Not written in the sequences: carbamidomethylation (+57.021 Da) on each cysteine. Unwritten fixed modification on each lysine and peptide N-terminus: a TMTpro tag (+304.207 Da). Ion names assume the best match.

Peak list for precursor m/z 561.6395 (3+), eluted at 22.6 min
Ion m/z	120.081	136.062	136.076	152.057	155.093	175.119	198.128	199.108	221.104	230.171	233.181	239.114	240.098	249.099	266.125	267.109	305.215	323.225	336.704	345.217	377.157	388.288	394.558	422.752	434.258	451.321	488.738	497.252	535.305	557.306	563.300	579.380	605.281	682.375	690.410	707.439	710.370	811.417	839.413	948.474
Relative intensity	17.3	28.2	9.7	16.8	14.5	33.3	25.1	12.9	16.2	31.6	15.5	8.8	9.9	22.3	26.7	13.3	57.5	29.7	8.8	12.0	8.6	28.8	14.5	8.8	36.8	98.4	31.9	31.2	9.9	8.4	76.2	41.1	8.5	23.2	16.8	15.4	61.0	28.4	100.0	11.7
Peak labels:
ion	m/z
y1 +K	451.321
y2 +Q	579.380
y3 +Q	707.439
y4²⁺ +H	422.752
b1 +E	434.258
b2 +E	563.300
b3 +F	710.370
b4 +E	839.413
b5²⁺ +H	488.738
y3-NH3	690.410
a2	535.305
a3	682.375
a4	811.417
int. EH-CO	239.114
int. EH-H2O	249.099
int. HQ	266.125
int. EH	267.109
imm(F)	120.081
tag ion	305.215
Top hit: EEFEHQQK
Match confidence: high
Precursor error: +2.7 ppm; Intensity explained: 65%; Bonds covered: 7 of 7; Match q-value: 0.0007; Taxon: Mus musculus

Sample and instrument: Sample species: Mus musculus. enzyme=trypsin. Mass spectrometer Q Exactive HF, fragmentation HCD.